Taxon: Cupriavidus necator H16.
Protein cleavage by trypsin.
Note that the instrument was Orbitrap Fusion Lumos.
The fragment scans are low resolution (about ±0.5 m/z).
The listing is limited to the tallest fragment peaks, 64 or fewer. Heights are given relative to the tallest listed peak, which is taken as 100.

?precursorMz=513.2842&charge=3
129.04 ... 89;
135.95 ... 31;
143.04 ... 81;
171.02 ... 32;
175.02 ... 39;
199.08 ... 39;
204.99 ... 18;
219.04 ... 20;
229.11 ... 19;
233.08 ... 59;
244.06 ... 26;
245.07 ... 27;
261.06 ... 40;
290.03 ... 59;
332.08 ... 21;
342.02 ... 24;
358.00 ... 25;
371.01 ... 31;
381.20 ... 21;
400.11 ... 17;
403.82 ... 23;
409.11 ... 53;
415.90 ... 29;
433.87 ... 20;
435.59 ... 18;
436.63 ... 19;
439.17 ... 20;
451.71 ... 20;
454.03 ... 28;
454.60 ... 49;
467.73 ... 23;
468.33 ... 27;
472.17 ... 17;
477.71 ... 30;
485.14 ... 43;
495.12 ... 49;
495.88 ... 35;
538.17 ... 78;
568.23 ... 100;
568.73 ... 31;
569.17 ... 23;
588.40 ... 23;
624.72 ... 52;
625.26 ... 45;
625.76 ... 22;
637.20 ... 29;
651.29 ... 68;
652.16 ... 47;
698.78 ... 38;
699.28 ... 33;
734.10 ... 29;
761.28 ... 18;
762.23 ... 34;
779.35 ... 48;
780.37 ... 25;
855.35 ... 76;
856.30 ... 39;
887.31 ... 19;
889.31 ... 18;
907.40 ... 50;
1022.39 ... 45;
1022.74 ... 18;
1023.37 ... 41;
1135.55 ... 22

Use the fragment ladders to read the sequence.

The precursor ion (m/z 513.2842, charge 3+) has a neutral mass of 1536.831 Da.

Starting from water plus a proton (19.018), the y series reads from the C-terminus:
y1 175.02: +156.00 = R
y? 409.11: +234.09 = residues left unassigned
y? 538.17: +129.06 = E
y? 651.29: +113.12 = L/I
y? 779.35: +128.06 = K/Q
y? 907.40: +128.05 = K/Q
y? 1022.39: +114.99 = D
y? 1135.55: +113.16 = L/I
From the final y ion to the full peptide (MH+): 402.29 = residues left unassigned

b series (read from the N-terminus; start 1.007, a proton):
b2 143.04: +142.03 = possibly A + A
b3 290.03: +146.99 = F
b? 887.31: +597.28 = residues left unassigned

From b 290.03, y 1135.55 and the neutral mass: 113.27 = L/I

Partial sequence: <gap 142.03>FLLD(K/Q)(K/Q)LE<gap 234.09>R. Mass does not tell L from I, so L stands for either.

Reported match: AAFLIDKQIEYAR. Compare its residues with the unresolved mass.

142.03 Da is AA, whose residues add up to 142.074.
234.09 Da is YA, whose residues add up to 234.100.
Its calculated mass is 1536.830 Da, and the precursor gives 1536.831.

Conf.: 0.99
Fragment assignments: y_1 (175.02); y_3 (409.11); y_3^2 (204.99); y_4 (538.17); y_5 (651.29); y_6 (779.35); y_7 (907.40); y_7^2 (454.60); y_8 (1022.39); y_9 (1135.55); y_9^2 (568.23); y_10^2 (624.72); y_11^2 (698.78); y_12^2 (734.10); b_2 (143.04); b_3 (290.03); b_8 (887.31); y_2-17 (229.11); y_6-18 (761.28); y_6-18^2 (381.20); immonium Y (135.95); y_6 isotope (780.37)